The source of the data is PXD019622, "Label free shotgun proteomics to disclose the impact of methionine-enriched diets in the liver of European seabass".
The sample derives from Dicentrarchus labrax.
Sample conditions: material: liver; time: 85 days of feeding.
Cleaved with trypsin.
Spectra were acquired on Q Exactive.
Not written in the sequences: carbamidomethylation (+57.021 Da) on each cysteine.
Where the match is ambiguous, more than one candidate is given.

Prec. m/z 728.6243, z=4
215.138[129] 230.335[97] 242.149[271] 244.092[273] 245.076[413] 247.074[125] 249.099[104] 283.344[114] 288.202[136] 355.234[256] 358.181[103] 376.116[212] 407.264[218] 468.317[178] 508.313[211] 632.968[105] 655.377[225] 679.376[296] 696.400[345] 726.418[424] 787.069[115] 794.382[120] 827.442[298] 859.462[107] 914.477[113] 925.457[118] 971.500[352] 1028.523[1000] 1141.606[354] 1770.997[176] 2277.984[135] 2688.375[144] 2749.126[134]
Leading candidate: IQLINNMLDQVDEMIIGGGMAFTFLK
ID confidence: 99%
Runners-up: none close
PTMs: none | Chemical formula: C130H211N31O38S3 | Theoretical neutral mass: 2910.4693 Da | Error: -0.4 ppm | Matched intensity: 74% | Protein match: Phosphoglycerate kinase (pgk1, A0A8C4IFY6) | Position in protein: 222-247 | Organism: Dicentrarchus labrax | Order taken from the database: I1-Q2, L8-I15, G19-M20, F24-K26
Annotated peaks:
| m/z | ion |
|---|---|
| 1028.52 | y10 |
| 726.42 | y6 |
| 245.08 | internal DE |
| 1141.61 | y11 |
| 971.50 | y9 |
| 696.40 | b6 |
| 827.44 | b7 |
| 679.38 | b6-17 |
| 244.09 | internal DQ |
| 242.15 | b2 |
| 355.23 | b3 |
| 655.38 | y5 |
| 407.26 | y3 |
| 376.12 | internal DEM |
| 508.31 | y4 |
| 468.32 | b4 |
| 914.48 | y8 |